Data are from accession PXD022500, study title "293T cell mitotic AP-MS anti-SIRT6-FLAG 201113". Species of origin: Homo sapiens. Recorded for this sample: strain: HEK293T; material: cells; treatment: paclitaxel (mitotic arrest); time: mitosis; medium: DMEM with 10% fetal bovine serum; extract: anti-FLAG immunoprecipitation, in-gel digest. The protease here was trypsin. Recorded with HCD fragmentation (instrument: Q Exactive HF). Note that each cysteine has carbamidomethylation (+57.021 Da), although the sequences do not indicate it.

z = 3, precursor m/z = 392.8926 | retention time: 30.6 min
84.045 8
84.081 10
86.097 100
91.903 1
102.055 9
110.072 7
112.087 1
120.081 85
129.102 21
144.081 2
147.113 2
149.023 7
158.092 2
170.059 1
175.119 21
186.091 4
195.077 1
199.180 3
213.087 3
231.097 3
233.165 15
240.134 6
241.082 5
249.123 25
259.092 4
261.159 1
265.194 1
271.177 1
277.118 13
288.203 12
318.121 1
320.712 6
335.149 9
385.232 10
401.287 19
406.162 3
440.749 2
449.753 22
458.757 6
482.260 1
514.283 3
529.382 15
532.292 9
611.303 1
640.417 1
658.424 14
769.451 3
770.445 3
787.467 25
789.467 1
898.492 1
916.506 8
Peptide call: LFEEEKLLR (firm)
Molecular formula: C54H89N13O16; Calculated mass: 1175.6550 Da; Intensity explained: 86%; Backbone bonds with an ion: 8 of 8; Protein match: Large ribosomal subunit protein bL9m (MRPL9, Q9BYD2); Protein positions: 139-147; Taxon: Homo sapiens; Order not shown by the fragments: none
Peaks accounted for:
84.045 8 imm. E-H2O
84.081 10 imm. K-NH3
86.097 100 imm. L/I
91.903 1 ?
102.055 9 imm. E
110.072 7 ?
112.087 1 imm. R-NH3
120.081 85 imm. F
129.102 21 ?
144.081 2 ?
147.113 2 ?
149.023 7 ?
158.092 2 y1-NH3
170.059 1 ?
175.119 21 y1
186.091 4 ?
195.077 1 ?
199.180 3 ?
213.087 3 ?
231.097 3 int(EE-CO)
233.165 15 a2
240.134 6 ?
241.082 5 int(EE-H2O)
249.123 25 int(FE-CO)
259.092 4 int(EE)
261.159 1 b2
265.194 1 y4(2+)
271.177 1 y2-NH3
277.118 13 int(FE)
288.203 12 y2
318.121 1 ?
320.712 6 y5-H2O(2+)
335.149 9 ?
385.232 10 y6-H2O(2+)
401.287 19 y3
406.162 3 int(FEE)
440.749 2 ?
449.753 22 y7-H2O(2+)
458.757 6 y7(2+)
482.260 1 ?
514.283 3 ?
529.382 15 y4
532.292 9 y8(2+)
611.303 1 ?
640.417 1 y5-H2O
658.424 14 y5
769.451 3 y6-H2O
770.445 3 y6-NH3
787.467 25 y6
789.467 1 ?
898.492 1 y7-H2O
916.506 8 y7